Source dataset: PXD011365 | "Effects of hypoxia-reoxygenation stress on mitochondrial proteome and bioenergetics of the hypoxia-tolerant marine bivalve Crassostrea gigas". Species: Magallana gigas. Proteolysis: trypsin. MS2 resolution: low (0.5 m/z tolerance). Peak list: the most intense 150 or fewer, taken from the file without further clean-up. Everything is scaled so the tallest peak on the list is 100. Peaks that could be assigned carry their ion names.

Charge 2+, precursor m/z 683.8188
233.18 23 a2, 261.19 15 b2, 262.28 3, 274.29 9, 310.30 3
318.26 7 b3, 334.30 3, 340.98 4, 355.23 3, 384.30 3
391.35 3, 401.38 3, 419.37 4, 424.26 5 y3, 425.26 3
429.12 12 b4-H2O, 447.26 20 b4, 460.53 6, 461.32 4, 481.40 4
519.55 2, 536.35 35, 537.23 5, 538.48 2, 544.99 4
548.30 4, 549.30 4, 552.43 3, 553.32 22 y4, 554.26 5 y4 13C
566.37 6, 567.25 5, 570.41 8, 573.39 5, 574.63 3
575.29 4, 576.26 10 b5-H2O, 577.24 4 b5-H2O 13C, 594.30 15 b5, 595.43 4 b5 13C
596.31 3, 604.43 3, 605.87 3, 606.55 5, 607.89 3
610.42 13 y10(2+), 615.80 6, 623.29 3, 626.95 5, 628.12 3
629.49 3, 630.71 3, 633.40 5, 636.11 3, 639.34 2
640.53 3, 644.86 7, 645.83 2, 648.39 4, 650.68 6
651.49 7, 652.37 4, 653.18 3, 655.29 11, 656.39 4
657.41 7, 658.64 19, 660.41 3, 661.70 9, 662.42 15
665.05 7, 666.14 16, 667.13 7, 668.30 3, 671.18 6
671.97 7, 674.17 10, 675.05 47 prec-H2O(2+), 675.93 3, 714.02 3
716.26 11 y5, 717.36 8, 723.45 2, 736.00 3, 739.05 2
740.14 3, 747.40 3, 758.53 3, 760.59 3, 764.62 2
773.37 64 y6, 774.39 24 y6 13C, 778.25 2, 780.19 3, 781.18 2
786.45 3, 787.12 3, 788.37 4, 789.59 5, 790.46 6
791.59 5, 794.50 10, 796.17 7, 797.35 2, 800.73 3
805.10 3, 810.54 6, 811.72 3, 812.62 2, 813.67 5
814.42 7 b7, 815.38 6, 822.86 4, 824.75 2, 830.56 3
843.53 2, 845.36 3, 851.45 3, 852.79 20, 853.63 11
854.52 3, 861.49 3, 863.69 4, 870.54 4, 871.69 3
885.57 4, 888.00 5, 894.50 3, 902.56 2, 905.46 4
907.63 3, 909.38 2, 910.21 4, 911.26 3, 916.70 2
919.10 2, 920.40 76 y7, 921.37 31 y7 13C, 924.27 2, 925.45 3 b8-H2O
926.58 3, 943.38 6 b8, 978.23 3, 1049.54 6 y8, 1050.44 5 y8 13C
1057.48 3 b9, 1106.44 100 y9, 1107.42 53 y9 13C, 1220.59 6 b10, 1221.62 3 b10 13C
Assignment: FLGEFGYENYK (secure)
Theoretical neutral mass: 1365.6241 Da
Mass error: -0.8 ppm
Intensity explained: 51%
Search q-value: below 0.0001
Order taken from the database: none